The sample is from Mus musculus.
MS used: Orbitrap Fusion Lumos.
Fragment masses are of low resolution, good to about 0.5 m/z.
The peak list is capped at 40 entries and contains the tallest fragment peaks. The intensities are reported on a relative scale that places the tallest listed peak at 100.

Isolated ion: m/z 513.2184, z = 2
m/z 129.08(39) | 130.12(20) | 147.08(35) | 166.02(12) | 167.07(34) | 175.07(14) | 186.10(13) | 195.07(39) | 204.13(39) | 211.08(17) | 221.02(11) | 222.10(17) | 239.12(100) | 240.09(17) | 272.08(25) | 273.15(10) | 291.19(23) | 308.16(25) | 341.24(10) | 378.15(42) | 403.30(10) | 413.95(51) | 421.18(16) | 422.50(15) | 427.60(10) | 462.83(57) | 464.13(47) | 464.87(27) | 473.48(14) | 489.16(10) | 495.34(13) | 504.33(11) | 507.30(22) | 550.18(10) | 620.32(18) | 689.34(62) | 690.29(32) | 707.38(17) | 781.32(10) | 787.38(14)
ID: THS(+79.97)IESSGK (near certain)
Molecular formula: C38H65N12O19P; Calculated mass: 1024.4227 Da; Mass error: -0.4 ppm; Share of listed intensity explained: 69%; Protein: Dual specificity mitogen-activated protein kinase kinase 4 (Map2k4, P47809); Location: 76-84; Species: Mus musculus
Fragment annotation: 129.08 -> y1-H2O, 147.08 -> y1, 186.10 -> y2-H2O, 204.13 -> y2, 211.08 -> a2, 221.02 -> b2-H2O, 239.12 -> b2, 291.19 -> y3, 308.16 -> b3-H3PO4, 378.15 -> y4 or a3, 413.95 -> y8-H3PO4++, 421.18 -> b4-H3PO4, 462.83 -> y8++, 464.13 -> p-H3PO4++, 504.33 -> p-H2O++, 507.30 -> y5, 550.18 -> b5-H3PO4, 620.32 -> y6, 689.34 -> y7-H3PO4, 690.29 -> y7-H3PO4 isotope, 781.32 -> b8-H3PO4, 787.38 -> y7